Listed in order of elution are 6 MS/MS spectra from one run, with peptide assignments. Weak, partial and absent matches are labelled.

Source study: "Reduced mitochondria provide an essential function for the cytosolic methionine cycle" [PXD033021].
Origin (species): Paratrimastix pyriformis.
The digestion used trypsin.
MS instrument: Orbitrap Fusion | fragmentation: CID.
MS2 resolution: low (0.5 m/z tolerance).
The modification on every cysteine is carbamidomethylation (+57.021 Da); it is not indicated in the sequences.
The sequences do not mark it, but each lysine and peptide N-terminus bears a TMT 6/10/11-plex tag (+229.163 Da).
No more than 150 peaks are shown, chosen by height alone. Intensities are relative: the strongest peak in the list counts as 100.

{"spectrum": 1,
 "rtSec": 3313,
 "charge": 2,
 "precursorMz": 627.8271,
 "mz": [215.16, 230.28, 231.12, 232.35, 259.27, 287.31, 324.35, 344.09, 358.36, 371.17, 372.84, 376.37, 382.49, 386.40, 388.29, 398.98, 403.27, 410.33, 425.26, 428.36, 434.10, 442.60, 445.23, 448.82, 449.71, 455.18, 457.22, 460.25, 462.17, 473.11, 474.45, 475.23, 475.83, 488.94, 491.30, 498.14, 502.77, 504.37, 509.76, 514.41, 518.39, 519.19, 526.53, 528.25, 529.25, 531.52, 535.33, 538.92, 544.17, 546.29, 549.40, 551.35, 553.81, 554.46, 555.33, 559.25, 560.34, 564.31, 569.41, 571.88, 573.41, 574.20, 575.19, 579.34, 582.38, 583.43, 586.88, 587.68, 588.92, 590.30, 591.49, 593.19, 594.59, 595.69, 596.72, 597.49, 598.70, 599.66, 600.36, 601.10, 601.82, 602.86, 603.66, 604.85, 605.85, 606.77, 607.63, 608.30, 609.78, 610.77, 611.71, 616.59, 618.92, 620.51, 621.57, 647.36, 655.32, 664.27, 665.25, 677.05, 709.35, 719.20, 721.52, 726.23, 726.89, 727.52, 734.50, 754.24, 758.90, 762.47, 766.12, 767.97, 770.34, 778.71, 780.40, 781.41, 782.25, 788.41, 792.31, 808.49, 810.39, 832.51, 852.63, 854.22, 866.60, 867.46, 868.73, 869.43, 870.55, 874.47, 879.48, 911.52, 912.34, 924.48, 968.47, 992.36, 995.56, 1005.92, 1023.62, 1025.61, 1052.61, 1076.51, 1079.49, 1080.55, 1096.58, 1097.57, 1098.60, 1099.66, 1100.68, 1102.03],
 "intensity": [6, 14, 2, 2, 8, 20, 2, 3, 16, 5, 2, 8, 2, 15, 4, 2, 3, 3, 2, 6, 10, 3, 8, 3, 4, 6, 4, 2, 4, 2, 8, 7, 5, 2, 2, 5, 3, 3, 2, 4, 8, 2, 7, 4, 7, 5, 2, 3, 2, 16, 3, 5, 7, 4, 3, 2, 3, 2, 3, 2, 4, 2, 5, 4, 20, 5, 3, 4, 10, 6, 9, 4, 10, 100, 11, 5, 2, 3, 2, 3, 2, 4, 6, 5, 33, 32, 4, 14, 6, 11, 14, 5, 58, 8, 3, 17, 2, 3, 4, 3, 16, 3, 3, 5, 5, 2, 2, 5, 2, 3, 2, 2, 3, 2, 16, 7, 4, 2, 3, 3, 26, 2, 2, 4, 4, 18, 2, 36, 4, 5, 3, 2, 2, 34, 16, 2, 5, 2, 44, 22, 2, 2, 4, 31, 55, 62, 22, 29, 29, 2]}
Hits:
- GVCTYGGVGR - confident, 99%
Protein match: Transmembrane amino acid transporter (PAPYR_1232, A0ABQ8UWD5); Residues: 150-159; Residues whose order the peaks leave open: none
Labelled peaks:
ion	m/z
y2-NH3	215.16
a1	259.27
b1	287.31
a2	358.36
b2	386.40
y4	388.29
y5	445.23
a3	518.39
b3	546.29
y6	608.30
precursor-H2O^2+	618.92
b4	647.36
y7	709.35
b5	810.39
b6	867.46
y8	869.43
y8 isotope	870.55
b7	924.48
y9	968.47
b8	1023.62
b9	1080.55

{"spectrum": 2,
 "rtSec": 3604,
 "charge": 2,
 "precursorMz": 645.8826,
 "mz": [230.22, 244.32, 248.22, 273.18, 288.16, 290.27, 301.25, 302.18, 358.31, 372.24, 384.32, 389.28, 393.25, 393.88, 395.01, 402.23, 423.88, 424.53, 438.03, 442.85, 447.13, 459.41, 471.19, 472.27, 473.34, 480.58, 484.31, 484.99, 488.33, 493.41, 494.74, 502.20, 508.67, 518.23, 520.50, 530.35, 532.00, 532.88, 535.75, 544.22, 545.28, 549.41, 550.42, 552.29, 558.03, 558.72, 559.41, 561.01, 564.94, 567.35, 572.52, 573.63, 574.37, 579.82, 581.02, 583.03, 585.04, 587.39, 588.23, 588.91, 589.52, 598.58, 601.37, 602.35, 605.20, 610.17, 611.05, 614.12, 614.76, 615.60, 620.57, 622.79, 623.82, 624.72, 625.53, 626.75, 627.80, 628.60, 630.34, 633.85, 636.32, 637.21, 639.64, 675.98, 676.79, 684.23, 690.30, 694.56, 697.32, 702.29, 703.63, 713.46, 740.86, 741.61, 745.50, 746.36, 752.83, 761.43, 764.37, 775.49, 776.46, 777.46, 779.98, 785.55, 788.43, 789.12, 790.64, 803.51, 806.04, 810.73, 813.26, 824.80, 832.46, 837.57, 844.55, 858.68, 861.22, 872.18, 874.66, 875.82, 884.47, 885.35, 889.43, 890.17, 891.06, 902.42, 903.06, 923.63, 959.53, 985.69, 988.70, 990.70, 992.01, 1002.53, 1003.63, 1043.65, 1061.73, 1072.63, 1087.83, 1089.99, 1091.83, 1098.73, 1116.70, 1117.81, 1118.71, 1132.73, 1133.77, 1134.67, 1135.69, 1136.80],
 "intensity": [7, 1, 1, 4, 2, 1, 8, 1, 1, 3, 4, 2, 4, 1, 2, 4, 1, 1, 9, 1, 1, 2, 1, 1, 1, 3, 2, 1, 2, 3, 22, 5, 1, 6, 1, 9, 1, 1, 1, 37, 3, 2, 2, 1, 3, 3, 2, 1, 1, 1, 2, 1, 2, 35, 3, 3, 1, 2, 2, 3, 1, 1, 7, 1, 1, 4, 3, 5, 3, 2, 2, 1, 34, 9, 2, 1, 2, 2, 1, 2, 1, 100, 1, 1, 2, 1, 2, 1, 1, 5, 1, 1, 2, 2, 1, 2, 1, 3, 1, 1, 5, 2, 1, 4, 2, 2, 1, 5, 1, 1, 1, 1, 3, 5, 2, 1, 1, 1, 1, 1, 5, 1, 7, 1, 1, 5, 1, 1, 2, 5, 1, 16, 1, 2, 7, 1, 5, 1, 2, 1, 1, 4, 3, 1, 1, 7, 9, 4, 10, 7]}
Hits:
- ATGAATTVTIR - confident, 99%
Protein match: Hydrocephalus-inducing protein (PAPYR_1595, A0ABQ8UX09); Residues: 2559-2569; Residues whose order the peaks leave open: V8-T9
Labelled peaks:
ion	m/z
a1	273.18
b1	301.25
b2-H2O	384.32
b2	402.23
b4	530.35
b5	601.37
b5 isotope	602.35
precursor-H2O^2+	637.21
y7	761.43
b7-H2O	785.55
b7	803.51
y8	832.46
b8-H2O	884.47
b8-H2O isotope	885.35
b9-H2O	985.69
y10	990.70
b9	1003.63
b10-H2O	1098.73
b10	1116.70
b10 isotope	1117.81

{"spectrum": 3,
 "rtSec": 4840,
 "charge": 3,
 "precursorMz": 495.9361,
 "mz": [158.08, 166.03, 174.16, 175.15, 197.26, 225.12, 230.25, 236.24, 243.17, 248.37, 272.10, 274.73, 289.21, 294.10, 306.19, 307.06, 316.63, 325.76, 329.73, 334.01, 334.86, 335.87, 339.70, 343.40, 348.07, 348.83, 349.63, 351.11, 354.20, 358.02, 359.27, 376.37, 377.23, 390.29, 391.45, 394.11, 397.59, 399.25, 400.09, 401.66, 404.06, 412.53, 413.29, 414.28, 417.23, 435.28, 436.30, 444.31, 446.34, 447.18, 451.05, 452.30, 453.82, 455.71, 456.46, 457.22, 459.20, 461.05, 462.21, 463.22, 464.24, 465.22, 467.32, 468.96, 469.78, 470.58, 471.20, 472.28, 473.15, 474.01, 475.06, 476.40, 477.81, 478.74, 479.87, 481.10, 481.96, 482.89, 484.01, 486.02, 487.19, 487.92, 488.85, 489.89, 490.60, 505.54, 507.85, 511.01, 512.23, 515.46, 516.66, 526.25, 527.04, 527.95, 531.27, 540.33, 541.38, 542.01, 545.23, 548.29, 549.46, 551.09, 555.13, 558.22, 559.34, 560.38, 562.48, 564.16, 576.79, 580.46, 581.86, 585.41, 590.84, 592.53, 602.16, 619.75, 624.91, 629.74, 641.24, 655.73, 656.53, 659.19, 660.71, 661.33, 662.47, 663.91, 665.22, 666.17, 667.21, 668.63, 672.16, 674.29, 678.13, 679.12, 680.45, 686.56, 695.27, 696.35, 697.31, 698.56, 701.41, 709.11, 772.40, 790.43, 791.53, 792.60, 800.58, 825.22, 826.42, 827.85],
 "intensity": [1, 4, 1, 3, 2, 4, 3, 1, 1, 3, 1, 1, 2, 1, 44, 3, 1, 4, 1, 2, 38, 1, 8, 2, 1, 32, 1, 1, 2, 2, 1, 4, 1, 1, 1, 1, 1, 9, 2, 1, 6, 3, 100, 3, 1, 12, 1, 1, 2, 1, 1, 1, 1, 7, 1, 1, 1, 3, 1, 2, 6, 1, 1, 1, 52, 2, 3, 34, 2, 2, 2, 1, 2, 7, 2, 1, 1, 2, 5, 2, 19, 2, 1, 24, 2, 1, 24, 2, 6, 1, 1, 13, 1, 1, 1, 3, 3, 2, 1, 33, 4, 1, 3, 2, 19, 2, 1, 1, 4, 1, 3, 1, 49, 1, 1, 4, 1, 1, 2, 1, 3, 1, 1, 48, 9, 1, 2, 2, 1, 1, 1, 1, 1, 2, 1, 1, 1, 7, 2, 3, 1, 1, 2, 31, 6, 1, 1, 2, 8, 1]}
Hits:
- LESHELLEMR - confident, 99%
Protein match: Clathrin heavy chain (PAPYR_10260, A0ABQ8U846); Residues: 1511-1520; Residues whose order the peaks leave open: L1-E2
Labelled peaks:
ion	m/z
y1	175.15
y2	306.19
b4-H2O^2+	339.70
b4^2+	348.83
b5^2+	413.29
y3	435.28
y3 isotope	436.30
y7^2+	464.24
b6^2+	469.78
b2	472.28
b2 isotope	473.15
precursor-H2O^3+	489.89
y8^2+	507.85
b7^2+	526.25
y4	548.29
y4 isotope	549.46
b3	559.34
b3 isotope	560.38
b8^2+	590.84
y5	661.33
y5 isotope	662.47
b4	696.35
b4 isotope	697.31
y6	790.43
y6 isotope	791.53

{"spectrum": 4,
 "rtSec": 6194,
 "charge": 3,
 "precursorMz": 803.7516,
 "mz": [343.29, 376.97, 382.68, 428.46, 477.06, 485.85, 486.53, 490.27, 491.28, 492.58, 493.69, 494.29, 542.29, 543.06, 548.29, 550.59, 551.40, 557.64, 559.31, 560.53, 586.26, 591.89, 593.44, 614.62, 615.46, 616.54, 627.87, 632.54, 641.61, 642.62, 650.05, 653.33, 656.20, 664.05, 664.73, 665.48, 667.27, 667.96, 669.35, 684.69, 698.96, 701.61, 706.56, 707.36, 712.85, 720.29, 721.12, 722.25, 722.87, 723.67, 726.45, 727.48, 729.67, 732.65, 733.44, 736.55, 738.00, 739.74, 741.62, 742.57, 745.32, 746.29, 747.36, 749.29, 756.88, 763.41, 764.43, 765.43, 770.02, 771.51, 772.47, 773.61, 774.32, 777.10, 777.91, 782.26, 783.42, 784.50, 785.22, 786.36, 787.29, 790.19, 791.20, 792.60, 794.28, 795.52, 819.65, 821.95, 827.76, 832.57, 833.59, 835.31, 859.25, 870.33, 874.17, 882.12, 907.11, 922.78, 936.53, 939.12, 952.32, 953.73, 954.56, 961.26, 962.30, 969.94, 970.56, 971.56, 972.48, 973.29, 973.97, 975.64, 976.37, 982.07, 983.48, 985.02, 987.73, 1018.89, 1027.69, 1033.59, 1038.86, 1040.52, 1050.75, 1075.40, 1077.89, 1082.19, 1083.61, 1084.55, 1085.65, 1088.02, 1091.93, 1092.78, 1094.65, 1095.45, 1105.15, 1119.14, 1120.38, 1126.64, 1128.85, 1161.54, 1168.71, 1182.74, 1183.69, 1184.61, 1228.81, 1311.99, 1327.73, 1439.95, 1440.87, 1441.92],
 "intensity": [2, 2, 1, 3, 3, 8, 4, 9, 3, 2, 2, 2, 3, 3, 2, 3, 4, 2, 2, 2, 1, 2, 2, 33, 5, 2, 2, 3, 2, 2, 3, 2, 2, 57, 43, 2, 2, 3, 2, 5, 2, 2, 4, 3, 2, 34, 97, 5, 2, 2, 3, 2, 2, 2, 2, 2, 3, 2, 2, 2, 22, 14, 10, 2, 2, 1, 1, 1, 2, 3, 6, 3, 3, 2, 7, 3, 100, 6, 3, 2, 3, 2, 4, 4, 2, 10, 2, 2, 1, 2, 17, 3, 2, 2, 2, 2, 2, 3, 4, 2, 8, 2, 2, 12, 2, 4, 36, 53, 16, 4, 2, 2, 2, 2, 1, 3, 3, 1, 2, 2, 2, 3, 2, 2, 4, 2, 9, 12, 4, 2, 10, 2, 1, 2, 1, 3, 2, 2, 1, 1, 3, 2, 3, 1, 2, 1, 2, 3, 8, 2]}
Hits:
- IHSGACMLQVLPQPGTPMSR - fairly confident, 90%
Protein match: RING-type domain-containing protein (PAPYR_2627, A0ABQ8UUW8); Residues: 904-923; Residues whose order the peaks leave open: I1-C6, M7-Q9, P12-Q13, P14-T16, P17-R20
Labelled peaks:
ion	m/z
y4	490.27
y4 isotope	491.28
y10^2+	542.29
b9^2+	614.62
b10^2+	664.05
b11^2+	720.29
y7	745.32
y14^2+	777.91
y9	970.56
y10	1083.61
y11	1182.74

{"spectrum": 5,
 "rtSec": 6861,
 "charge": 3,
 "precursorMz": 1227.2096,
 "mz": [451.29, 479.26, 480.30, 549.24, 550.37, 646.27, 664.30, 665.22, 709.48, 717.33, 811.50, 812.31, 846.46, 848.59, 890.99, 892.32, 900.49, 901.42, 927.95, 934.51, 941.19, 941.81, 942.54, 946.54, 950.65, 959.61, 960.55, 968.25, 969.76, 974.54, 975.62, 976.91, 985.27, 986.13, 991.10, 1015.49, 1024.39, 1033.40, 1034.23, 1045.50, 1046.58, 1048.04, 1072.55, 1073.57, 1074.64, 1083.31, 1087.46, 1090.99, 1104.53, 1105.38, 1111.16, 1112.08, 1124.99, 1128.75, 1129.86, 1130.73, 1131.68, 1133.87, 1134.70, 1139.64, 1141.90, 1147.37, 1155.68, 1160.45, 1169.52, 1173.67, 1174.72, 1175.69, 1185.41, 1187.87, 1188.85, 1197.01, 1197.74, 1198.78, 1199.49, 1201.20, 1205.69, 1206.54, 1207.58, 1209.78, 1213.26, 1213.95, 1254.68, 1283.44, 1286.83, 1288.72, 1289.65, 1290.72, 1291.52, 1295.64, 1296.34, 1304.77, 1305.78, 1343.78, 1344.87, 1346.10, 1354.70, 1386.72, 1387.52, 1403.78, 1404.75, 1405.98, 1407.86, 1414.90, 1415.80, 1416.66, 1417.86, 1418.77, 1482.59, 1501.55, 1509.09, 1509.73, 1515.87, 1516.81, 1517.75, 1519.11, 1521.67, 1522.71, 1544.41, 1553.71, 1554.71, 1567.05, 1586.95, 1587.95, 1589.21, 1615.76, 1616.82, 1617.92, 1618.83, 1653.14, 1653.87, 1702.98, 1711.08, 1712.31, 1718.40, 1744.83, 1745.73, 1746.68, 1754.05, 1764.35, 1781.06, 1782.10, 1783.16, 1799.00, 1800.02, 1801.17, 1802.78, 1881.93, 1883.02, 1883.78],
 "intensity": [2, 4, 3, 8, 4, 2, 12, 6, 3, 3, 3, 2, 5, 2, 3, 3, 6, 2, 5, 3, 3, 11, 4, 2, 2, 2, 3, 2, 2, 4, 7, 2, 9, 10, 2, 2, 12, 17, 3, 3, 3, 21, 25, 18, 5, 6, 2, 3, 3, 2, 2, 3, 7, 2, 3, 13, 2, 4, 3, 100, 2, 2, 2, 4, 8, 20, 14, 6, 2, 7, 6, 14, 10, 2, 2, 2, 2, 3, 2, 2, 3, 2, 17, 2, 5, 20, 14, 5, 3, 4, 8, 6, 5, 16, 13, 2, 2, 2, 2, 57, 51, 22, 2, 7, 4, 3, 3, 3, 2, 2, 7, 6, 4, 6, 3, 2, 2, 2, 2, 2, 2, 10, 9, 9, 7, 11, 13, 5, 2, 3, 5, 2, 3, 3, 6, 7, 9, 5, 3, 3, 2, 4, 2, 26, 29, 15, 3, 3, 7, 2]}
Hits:
- FGDDFYAQDDPDEHPDATAGLTPEEAAAEEAR - confident, 99%
Protein match: Krr family protein (PAPYR_2613, A0ABQ8UUD5); Residues: 478-509; Residues whose order the peaks leave open: F1-D4, A7-D9, P11-D12, P15-D16, L21-T22, E25-R32
Labelled peaks:
ion	m/z
b4	664.30
b4 isotope	665.22
b5	811.50
b5 isotope	812.31
y8	846.46
b14^2+	941.81
b6	974.54
y9	975.62
y20^2+	1033.40
y10	1072.55
y10 isotope	1073.57
y11 or b8	1173.67
y23^2+	1197.01
b20^2+	1197.74
y12	1286.83
b9	1288.72
b9 isotope	1289.65
b22^2+	1304.77
y13	1343.78
y13 isotope	1344.87
b10-NH3	1386.72
b10	1403.78
b10 isotope	1404.75
y14	1414.90
y14 isotope	1415.80
b24^2+	1417.86
y15	1515.87
y16	1586.95
y16 isotope	1587.95
b12	1615.76
b12 isotope	1616.82
b13	1744.83
y18	1799.00
y18 isotope	1800.02
b14	1881.93

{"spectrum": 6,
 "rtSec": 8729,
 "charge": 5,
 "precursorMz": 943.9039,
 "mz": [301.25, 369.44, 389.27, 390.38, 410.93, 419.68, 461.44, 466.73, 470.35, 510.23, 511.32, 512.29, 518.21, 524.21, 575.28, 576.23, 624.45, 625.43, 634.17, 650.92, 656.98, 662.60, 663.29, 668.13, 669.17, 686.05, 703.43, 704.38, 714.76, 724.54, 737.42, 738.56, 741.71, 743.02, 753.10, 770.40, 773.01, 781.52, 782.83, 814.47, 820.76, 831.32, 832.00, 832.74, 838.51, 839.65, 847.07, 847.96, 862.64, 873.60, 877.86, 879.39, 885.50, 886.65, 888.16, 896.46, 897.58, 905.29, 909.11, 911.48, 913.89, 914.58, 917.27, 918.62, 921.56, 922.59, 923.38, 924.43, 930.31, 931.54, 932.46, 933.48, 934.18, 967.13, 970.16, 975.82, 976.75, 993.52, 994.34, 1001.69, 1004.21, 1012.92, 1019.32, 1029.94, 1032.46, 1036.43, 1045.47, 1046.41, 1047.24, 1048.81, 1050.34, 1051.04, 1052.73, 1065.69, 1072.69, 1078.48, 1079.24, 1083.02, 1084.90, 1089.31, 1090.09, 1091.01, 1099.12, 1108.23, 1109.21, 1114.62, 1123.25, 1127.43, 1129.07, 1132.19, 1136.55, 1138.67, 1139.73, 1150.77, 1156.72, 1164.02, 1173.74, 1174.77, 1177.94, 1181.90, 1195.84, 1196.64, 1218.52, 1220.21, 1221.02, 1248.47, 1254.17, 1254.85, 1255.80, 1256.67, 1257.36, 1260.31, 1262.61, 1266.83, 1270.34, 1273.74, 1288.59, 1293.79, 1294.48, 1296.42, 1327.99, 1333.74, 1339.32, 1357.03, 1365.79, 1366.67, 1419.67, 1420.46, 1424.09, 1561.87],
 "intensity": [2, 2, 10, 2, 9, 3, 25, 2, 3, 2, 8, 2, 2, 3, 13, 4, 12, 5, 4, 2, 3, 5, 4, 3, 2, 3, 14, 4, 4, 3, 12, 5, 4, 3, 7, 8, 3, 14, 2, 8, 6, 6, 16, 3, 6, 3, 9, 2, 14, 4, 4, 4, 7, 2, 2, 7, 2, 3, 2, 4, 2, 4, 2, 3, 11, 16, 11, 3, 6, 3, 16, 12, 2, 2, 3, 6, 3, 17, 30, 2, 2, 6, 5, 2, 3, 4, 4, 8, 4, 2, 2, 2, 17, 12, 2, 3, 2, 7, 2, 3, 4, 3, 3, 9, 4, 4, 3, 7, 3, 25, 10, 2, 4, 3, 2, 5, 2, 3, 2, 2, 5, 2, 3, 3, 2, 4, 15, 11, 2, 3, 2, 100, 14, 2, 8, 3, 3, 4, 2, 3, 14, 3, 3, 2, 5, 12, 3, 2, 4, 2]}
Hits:
- APILITTPMVQSM[Oxidation]KPGSVIVDLASETGGNCQLTQQGETIR - tentative, 60%
- APILITTPM[Oxidation]VQSMKPGSVIVDLASETGGNCQLTQQGETIR - doubtful, 35%
The peaks do not settle the modification site.
Protein match: NAD(P) transhydrogenase, mitochondrial (PAPYR_8461, B0F474); Residues: 804-843
Labelled peaks for the first candidate:
ion	m/z
b1	301.25
y3	389.27
y3 isotope	390.38
b3	511.32
b3 isotope	512.29
y4	518.21
y5	575.28
y5 isotope	576.23
b4	624.45
b4 isotope	625.43
y6	703.43
y6 isotope	704.38
b5	737.42
b5 isotope	738.56
y14^2+	781.52
y7-NH3	814.47
y15^2+	832.00
b6	838.51
b6 isotope	839.65
b7-H2O	921.56
b7-NH3	922.59
y8	932.46
y8 isotope	933.48
b14^2+	993.52
y9	1045.47
y29^3+	1108.23
b10	1266.83
y24^2+	1288.59
y11	1333.74